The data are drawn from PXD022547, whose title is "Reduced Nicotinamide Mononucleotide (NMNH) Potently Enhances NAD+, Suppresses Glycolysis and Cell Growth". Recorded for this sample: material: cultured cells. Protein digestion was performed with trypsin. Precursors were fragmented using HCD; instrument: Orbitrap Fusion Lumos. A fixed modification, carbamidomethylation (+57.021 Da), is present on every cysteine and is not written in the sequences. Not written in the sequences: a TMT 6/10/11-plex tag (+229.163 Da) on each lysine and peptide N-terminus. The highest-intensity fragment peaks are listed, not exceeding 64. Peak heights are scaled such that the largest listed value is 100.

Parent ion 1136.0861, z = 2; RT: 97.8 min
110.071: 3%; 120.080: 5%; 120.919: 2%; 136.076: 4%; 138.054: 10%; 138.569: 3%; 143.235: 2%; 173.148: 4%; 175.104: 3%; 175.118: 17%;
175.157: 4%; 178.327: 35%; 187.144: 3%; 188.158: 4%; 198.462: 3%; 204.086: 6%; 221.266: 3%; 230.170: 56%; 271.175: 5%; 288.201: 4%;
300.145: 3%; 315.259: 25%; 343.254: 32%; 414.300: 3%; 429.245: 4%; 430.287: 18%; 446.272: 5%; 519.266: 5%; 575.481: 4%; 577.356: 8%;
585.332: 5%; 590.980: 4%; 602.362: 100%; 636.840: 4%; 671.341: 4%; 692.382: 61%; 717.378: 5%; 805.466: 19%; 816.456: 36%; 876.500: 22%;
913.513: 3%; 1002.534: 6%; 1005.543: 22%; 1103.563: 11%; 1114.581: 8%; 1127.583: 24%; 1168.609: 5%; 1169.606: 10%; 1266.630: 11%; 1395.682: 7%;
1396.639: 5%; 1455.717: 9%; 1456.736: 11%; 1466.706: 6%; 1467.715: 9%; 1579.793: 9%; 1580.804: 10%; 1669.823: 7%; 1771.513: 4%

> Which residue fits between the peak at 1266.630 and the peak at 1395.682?
The gap is 129.052, which matches glutamate (E), residue mass 129.043.

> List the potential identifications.
ISFDLAEYTADVDGVGTLR
Posterior probability: 99%

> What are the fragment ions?
imm(F) 120.080 | imm(Y) 136.076 | y1 175.118 | intact tag 230.170 | y2-NH3 271.175 | y2 288.201 | a1 315.259 | b1 343.254 | y4-NH3 429.245 | b2 430.287 | y4 446.272 | b3 577.356 | y6-NH3 585.332 | y6 602.362 | b4 692.382 | b5 805.466 | y8 816.456 | b6 876.500 | b7 1005.543 | y11 1103.563 | precursor-NH3²⁺ 1127.583 | b8 1168.609 | y12 1266.630 | y13 1395.682 | b11 1455.717 | y14 1466.706 | y14 M+1 1467.715 | y15 1579.793 | y15 M+1 1580.804 | b13 1669.823

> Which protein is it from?
GDP-mannose 4,6 dehydratase (GMDS, O60547), residues 116 to 134.

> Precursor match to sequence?
theoretical_mz=1136.0889; error=-2.5 ppm.

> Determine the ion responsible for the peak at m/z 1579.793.
The m/z 1579.793 peak is y15, meaning the last 15 residues (LAEYTADVDGVGTLR), charge 1+.